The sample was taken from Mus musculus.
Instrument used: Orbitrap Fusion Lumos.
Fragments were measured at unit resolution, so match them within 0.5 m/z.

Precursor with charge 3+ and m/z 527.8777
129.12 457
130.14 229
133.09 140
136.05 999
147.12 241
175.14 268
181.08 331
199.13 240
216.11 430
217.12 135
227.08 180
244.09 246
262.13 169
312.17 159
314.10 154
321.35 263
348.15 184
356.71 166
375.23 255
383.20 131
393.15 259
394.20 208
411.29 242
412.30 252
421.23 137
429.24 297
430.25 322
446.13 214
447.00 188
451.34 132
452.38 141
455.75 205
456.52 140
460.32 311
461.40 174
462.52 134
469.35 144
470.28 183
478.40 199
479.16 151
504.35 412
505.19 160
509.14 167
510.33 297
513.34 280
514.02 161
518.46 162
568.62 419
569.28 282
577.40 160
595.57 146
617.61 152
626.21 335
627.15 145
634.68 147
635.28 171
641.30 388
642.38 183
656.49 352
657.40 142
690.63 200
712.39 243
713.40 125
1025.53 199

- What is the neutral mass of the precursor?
  1580.611 Da, calculated as (m/z − 1.00728) × 3.

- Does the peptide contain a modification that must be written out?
  Yes, report phosphorylation on S6.

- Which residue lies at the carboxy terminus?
  It is arginine (R).

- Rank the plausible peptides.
  SQDQDS(+79.97)EAHELSR (secure, 99%)

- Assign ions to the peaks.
  y1 (175.14), y2 (262.13), y3 (375.23), y4 (504.35), y5 (641.30), y5^2+ (321.35), y6 (712.39), y6^2+ (356.71), y7^2+ (421.23), y10^2+ (626.21), b2 (216.11), y8-H3PO4^2+ (455.75), y9-H3PO4^2+ (513.34), y10-H3PO4^2+ (577.40), b2-NH3 (199.13), b3-NH3 (314.10), y4 isotope (505.19), y5 isotope (642.38), y6 isotope (713.40)

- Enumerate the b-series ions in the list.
  b2.

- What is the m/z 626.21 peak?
  The peak at m/z 626.21 is y10^2+: the last 10 residues (QDSEAHELSR), charge 2+.